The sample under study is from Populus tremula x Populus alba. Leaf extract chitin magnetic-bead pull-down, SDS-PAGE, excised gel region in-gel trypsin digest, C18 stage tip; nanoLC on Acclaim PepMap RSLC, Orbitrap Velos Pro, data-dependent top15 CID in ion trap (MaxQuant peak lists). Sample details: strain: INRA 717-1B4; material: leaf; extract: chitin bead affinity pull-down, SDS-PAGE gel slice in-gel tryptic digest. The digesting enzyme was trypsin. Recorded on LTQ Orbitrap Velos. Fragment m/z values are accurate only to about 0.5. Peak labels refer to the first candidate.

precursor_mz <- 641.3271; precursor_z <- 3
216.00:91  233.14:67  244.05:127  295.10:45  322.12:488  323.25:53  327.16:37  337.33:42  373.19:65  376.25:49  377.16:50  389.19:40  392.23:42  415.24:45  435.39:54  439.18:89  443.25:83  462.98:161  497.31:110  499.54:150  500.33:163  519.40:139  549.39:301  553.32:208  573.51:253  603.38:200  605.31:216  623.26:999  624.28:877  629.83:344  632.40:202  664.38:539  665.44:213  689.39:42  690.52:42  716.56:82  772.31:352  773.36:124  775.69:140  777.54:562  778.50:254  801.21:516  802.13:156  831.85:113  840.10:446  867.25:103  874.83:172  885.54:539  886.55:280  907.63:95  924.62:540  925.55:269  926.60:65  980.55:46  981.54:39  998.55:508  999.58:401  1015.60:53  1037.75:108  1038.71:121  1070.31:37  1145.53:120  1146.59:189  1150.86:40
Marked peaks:
y2 +FR: 322.12
y3 +I: 435.39
y4 +N: 549.39
y5 +D: 664.38
y6 +I: 777.54
y6++: 389.19
y7 +F: 924.62
y7++: 462.98
y8 +L: 1037.75
y8++: 519.40
y9 +L: 1150.86
y13++: 775.69
y14++ +E: 840.10
b2 +[Carbamidomethyl]-DA: 244.05
b3 +E: 373.19
b7: 772.31
b8 +L: 885.54
b8++: 443.25
b9 +L: 998.55
b10 +F: 1145.53
b10++: 573.51
b11++ +I: 629.83
b14++ +DNI: 801.21
b15++ +F: 874.83
b9-H2O: 980.55
y5 isotope: 665.44
b7 isotope: 773.36
y6 isotope: 778.50
b8 isotope: 886.55
y7 isotope: 925.55
b9 isotope: 999.58
Best hit: [Carbamidomethyl]-DAEGQDVLLFIDNIFR
Est. probability: 50%
Alternatives: D[Carbamidomethyl]AEGQDVLLFIDNIFR (prob. 15%)
The doubt is over which residue is modified.
Measured neutral mass: 1920.959 Da